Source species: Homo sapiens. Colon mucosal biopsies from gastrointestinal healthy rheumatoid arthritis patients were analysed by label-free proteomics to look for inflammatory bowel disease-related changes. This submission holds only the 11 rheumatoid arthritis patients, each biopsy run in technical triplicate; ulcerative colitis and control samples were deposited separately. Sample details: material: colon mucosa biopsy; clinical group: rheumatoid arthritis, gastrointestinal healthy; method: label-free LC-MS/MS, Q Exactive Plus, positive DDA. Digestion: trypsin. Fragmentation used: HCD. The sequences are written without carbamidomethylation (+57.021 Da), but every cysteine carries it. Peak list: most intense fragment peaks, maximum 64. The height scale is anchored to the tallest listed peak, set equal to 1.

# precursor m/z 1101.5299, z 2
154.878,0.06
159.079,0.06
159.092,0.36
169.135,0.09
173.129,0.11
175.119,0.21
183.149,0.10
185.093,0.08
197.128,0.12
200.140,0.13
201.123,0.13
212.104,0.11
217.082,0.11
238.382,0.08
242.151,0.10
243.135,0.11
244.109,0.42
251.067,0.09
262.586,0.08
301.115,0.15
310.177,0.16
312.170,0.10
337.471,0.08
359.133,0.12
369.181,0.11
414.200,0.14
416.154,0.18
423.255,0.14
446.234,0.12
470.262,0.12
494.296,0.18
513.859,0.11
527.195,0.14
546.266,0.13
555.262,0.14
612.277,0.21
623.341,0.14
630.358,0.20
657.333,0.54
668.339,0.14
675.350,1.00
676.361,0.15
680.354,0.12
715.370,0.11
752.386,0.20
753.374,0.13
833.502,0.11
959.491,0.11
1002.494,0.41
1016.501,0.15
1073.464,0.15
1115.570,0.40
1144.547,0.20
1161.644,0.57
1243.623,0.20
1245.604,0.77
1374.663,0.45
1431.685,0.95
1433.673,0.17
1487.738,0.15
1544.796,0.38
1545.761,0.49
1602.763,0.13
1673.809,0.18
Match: GWGDQLIWTQTYEEALYK with an M+1 precursor
Match confidence: 50%
Other contenders: GWGDQ[+0.9840]LIWTQTYEEALYK, 35%
The 1 Da shift has two readings: isotope or deamidation.
Protein's organism: Homo sapiens
Measured neutral mass: 2201.045 Da (M+1 peak)
Peak annotations (first sequence): 159.092 (W immonium), 244.109 (b_2), 301.115 (internal GDQ), 310.177 (y_2), 359.133 (internal WGD), 414.200 (internal GDQL), 416.154 (b_4), 423.255 (y_3), 470.262 (internal DQLI), 494.296 (y_4), 527.195 (b_5-NH3), 623.341 (y_5), 752.386 (y_6), 1016.501 (y_8), 1144.547 (y_9), 1245.604 (y_10), 1431.685 (y_11)